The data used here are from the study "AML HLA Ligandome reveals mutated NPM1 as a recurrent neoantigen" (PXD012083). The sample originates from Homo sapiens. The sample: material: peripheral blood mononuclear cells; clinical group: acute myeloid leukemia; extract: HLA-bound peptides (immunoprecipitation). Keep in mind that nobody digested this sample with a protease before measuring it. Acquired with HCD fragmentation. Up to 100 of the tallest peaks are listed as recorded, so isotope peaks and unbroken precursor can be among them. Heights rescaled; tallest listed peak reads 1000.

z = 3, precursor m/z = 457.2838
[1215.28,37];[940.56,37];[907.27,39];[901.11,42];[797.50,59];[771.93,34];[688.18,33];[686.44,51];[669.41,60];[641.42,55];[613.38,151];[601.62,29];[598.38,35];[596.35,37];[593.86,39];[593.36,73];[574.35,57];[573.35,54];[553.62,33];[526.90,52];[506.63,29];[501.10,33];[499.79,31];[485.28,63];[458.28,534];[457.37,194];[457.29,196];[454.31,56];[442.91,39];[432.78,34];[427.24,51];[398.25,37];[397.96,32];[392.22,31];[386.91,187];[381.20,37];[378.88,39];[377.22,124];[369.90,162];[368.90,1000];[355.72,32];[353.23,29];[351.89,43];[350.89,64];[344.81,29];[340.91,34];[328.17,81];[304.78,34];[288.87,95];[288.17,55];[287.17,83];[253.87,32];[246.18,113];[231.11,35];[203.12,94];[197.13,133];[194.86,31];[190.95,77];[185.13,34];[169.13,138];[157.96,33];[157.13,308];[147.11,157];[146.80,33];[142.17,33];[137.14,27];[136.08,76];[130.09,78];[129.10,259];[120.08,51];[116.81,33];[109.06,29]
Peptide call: AILRSQKPVMVK (near certain)
Mods: none
Elemental formula: C61H112N18O15S
Share of listed intensity explained: 38%
Cleavages seen: 7 of 11
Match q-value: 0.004
Protein: Large ribosomal subunit protein eL28 (RPL28, P46779)
Protein positions: 116-127
Species: Homo sapiens
Precursor neutral mass: 1368.830 Da
Residues the ladder does not order: A1-I2, L3-R4, S5-Q6, P8-V9
Fragment matches:
147.11,y1
246.18,y2
377.22,y3
573.35,y5
287.17,y5 2+
593.36,y10 2+
185.13,b2
454.31,b4
669.41,b6
797.50,b7
129.10,y1-H2O
130.09,y1-NH3
458.28,y4-H2O
157.13,a2
457.29,precursor 3+
328.17,PVM internal
427.24,PVMV internal
485.28,LRSQ internal
593.86,y10 2+ M+1